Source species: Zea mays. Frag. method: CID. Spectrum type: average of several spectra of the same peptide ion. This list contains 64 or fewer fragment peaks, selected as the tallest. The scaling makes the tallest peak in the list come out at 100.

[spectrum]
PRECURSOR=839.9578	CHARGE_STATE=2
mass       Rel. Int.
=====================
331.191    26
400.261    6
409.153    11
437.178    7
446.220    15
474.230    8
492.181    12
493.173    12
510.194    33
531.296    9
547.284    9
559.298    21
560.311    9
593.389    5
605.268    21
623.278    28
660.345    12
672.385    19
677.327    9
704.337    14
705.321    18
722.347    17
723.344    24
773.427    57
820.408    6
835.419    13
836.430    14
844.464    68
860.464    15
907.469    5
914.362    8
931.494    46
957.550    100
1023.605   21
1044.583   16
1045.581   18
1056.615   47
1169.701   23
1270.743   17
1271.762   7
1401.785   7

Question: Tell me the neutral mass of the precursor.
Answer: 1677.901 Da. Working: subtract the proton mass 1.00728 from the m/z, then multiply by 2.

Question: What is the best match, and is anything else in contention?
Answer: {"YNMTLVLATILDPSK": "very strong, 99%"}

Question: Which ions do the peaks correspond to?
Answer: 331.191 is y3, 409.153 is b3, 446.220 is y4, 492.181 is b4-H2O, 493.173 is b4-NH3, 510.194 is b4, 559.298 is y5, 560.311 is y5 iso1, 605.268 is b5-H2O, 623.278 is b5, 672.385 is y6, 704.337 is b6-H2O, 705.321 is b6-NH3, 722.347 is b6, 773.427 is y7, 835.419 is b7, 844.464 is y8, 957.550 is y9, 1056.615 is y10, 1169.701 is y11, 1270.743 is y12, 1271.762 is y12 iso1, 1401.785 is y13

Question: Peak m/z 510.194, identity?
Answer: At m/z 510.194 the ion is b4, which denotes the first 4 residues (YNMT), charge 1+.

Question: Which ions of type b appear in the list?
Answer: b3, b4, b5, b6 and b7.

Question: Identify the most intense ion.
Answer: The peak at m/z 957.550 comes from y9, that is, the last 9 residues (LATILDPSK), charge 1+.

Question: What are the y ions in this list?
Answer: y3, y4, y5, y6, y7, y8, y9, y10, y11, y12 and y13.